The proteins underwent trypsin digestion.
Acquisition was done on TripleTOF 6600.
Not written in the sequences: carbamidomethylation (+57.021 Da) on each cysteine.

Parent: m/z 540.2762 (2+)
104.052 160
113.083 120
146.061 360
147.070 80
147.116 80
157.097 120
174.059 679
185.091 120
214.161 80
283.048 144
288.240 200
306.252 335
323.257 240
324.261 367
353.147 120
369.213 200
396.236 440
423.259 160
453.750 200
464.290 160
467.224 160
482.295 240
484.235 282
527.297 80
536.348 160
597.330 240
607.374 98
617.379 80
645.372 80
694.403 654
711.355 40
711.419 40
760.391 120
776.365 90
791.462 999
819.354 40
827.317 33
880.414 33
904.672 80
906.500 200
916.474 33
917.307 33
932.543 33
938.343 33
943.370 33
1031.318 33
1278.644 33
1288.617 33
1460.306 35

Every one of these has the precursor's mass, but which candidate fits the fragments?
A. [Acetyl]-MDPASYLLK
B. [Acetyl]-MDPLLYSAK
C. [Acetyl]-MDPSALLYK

C, which is [Acetyl]-MDPSALLYK.

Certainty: 99%
Peaks accounted for:
m/z 423.26: y3 +LYK
m/z 536.35: y4 +L
m/z 607.37: y5 +A
m/z 694.40: y6 +S
m/z 791.46: y7 +P
m/z 396.24: y7^2
m/z 906.50: y8 +D
m/z 453.75: y8^2
m/z 174.06: b1 +[Acetyl]-M
m/z 146.06: a1
m/z 157.10: int. PS-CO
m/z 185.09: int. PS
m/z 369.21: int. PSAL
m/z 482.30: int. PSALL
m/z 104.05: M immonium